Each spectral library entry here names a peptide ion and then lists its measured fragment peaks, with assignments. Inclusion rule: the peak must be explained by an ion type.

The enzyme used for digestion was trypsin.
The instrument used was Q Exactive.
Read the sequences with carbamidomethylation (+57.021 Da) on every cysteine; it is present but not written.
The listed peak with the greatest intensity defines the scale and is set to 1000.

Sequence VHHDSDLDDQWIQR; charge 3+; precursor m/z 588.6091
{101.07, 103} "immonium Q"
{110.07, 838} "immonium H"
{158.09, 119} "y1-NH3"
{175.12, 937} "y1"
{203.06, 76} "int. DS"
{237.13, 332} "b2"
{242.15, 95} "int. IQ"
{244.09, 86} "int. DQ"
{253.09, 233} "int. HD"
{286.15, 273} "y2-NH3"
{303.18, 377} "y2"
{346.14, 333} "b6++"
{356.18, 69} "b3-H2O"
{374.19, 234} "b3"
{416.26, 968} "y3"
{455.15, 596} "int. HDSD"
{460.20, 113} "b8++"
{489.23, 78} "b4"
{602.34, 1000} "y4"
{691.28, 631} "b6"
{713.37, 535} "y5-NH3"
{730.39, 320} "y5"
{845.41, 124} "y6"
{919.38, 122} "b8"
{960.44, 73} "y7"
Probability correct: 0.99

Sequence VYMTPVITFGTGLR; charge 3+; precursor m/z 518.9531
{104.05, 71} "immonium M"
{120.08, 1000} "immonium F"
{136.08, 773} "immonium Y"
{158.09, 130} "y1-NH3"
{169.13, 439} "int. PV-CO"
{171.11, 61} "int. GL"
{175.12, 320} "y1"
{177.10, 58} "int. FG-CO"
{187.14, 43} "int. IT-CO"
{197.13, 508} "int. PV"
{199.11, 41} "int. TP"
{205.10, 162} "int. FG"
{215.14, 43} "int. IT"
{233.10, 117} "int. MT"
{235.14, 543} "a2"
{263.14, 402} "b2"
{267.12, 68} "int. YM-CO"
{271.18, 59} "y2-NH3"
{280.17, 72} "int. TPV-H2O"
{295.11, 71} "int. YM"
{298.18, 97} "int. TPV"
{310.22, 100} "int. PVI"
{328.20, 81} "y3-NH3"
{345.23, 112} "y3"
{378.15, 57} "int. YMT-H2O"
{394.18, 81} "b3"
{396.16, 48} "int. YMT"
{446.27, 132} "y4"
{477.22, 55} "b4-H2O"
{485.28, 62} "y5-H2O"
{486.27, 103} "y5-NH3"
{495.23, 133} "b4"
{503.30, 981} "y5"
{574.27, 55} "b5-H2O"
{592.28, 67} "b5"
{633.34, 57} "y6-NH3"
{650.36, 587} "y6"
{733.40, 67} "y7-H2O"
{751.41, 779} "y7"
{846.48, 84} "y8-H2O"
{864.50, 249} "y8"
Probability correct: 0.99

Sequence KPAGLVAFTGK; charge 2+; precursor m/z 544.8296
{101.11, 85} "a1"
{120.08, 430} "immonium F"
{129.10, 1000} "y1-H2O"
{130.09, 214} "y1-NH3"
{147.11, 375} "y1"
{204.14, 373} "y2"
{208.15, 40} "b2-H2O"
{209.13, 41} "b2-NH3"
{226.12, 268} "int. PAG"
{226.16, 60} "b2"
{270.18, 61} "int. GLV"
{279.18, 63} "b3-H2O"
{305.18, 283} "y3"
{339.20, 228} "int. PAGL"
{452.25, 109} "y4"
{509.31, 95} "int. PAGLVA"
{523.29, 172} "y5"
{622.36, 83} "y6"
{792.46, 83} "y8"
{863.50, 126} "y9"
{960.55, 155} "y10"
Probability correct: 0.99